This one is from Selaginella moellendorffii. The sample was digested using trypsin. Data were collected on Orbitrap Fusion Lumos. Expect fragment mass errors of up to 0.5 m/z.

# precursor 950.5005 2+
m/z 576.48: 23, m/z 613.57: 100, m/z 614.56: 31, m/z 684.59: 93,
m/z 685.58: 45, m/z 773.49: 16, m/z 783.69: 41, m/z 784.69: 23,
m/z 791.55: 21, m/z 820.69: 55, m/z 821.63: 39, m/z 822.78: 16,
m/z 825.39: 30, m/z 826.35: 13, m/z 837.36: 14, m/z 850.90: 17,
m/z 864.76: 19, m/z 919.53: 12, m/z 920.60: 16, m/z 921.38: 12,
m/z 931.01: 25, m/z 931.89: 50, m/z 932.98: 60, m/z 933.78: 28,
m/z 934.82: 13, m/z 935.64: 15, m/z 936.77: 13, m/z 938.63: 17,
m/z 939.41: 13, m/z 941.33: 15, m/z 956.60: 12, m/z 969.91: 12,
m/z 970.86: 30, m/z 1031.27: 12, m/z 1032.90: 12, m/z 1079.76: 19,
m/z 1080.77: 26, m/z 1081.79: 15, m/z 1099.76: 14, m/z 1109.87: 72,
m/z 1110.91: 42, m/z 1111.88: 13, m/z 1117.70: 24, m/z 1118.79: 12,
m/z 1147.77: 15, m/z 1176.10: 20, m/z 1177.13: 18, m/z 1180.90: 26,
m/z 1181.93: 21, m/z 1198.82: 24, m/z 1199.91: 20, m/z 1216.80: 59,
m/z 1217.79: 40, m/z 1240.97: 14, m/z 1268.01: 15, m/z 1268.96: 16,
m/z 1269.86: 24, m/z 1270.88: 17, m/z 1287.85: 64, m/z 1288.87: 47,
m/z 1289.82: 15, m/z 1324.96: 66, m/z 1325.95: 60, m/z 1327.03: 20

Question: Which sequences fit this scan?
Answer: FTDLVGSAYYVAPEVLR
P(correct): 0.99
Other contenders: n/a

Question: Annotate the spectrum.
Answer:
  613.57 y5
  684.59 y6
  783.69 y7
  1109.87 y9
  1180.90 y10
  1268.01 y11
  1324.96 y12
  576.48 b5
  791.55 b8
  1117.70 b10
  1216.80 b11
  1287.85 b12
  773.49 b8-H2O
  1099.76 b10-H2O
  1198.82 b11-H2O
  1269.86 b12-H2O
  614.56 y5 iso1
  685.58 y6 iso1
  784.69 y7 iso1
  1110.91 y9 iso1
  1118.79 b10 iso1
  1181.93 y10 iso1
  1199.91 b11-H2O iso1
  1217.79 b11 iso1
  1270.88 b12-H2O iso1
  1288.87 b12 iso1
  1325.95 y12 iso1

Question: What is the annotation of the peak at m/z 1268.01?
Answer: m/z 1268.01 is y11: the last 11 residues (SAYYVAPEVLR), charge 1+.

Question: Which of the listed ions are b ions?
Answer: b5, b8, b10, b11 and b12.